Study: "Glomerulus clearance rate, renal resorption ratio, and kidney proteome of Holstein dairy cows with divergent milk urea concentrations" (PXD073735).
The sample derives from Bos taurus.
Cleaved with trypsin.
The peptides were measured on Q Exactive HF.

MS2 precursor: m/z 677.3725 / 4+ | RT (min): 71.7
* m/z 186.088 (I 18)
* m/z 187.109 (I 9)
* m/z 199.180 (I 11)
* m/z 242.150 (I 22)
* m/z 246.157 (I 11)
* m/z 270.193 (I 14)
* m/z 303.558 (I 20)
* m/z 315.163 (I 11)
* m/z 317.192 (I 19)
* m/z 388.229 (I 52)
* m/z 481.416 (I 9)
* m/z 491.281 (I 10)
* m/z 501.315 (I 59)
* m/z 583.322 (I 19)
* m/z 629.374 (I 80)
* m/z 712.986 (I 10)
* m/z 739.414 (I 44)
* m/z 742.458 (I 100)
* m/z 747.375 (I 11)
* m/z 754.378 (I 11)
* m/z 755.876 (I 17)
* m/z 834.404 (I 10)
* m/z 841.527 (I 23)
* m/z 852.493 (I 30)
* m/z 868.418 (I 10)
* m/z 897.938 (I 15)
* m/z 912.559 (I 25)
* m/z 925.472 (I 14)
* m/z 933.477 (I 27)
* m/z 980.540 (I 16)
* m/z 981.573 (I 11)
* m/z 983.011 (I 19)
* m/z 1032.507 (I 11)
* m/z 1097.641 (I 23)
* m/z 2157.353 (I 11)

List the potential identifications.
LRPGDSIIQNASNSGVGQAVIQIAAAR (firm, 99%)

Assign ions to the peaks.
246.16 (y2 +AR) | 317.19 (y3 +A) | 388.23 (y4 +A) | 501.32 (y5 +I) | 629.37 (y6 +Q) | 742.46 (y7 +I) | 841.53 (y8 +V) | 912.56 (y9 +A) | 1097.64 (y11 +GQ) | 270.19 (b2 +LR) | 739.41 (b7) | 852.49 (b8 +I) | 980.54 (b9 +Q) | 583.32 (b11++ +NA) | 755.88 (b15++) | 933.48 (b19++) | 983.01 (b20++ +V) | 747.38 (b15-NH3++) | 186.09 (internal NA) | 242.15 (internal IQ)

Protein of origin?
Enoyl-[acyl-carrier-protein] reductase, mitochondrial (MECR, A0AAA9RUC1), residues 196 to 222.

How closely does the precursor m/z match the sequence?
Expected m/z 677.3716; deviation +1.3 ppm.

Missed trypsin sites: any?
No site was missed.

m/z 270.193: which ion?
m/z 270.193, ion b2, the first 2 residues (LR), charge 1+.